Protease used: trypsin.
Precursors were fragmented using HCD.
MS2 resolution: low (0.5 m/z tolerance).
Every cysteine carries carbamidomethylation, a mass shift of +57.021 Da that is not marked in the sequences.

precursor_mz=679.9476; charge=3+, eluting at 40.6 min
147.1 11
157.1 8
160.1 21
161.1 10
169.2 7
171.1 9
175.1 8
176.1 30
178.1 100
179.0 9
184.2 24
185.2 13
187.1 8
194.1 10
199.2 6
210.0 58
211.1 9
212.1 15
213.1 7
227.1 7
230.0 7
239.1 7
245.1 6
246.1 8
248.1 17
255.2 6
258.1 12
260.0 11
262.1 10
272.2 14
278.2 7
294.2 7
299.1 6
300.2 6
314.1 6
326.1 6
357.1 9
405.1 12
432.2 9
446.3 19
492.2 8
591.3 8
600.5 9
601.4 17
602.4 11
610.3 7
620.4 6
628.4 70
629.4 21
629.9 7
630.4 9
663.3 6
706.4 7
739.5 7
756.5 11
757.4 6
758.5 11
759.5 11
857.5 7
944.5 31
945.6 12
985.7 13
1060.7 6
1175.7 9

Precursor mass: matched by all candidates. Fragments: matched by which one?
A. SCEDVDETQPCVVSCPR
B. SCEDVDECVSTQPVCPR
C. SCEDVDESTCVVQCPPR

B: SCEDVDECVSTQPVCPR. How many b and y ions match? 9 for A, 12 for B and 9 for C.

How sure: high
Assignments:
628.4: y5
944.5: y8
629.4: y5 13C
248.1: b2
272.2: y2
945.6: y8 13C
756.5: y6
432.2: y3
492.2: b4
591.3: b5
175.1: y1
857.5: y7
706.4: b6
739.5: y6-NH3
230.0: b2-H2O
610.3: y5-H2O
255.2: y2-NH3
757.4: y6 13C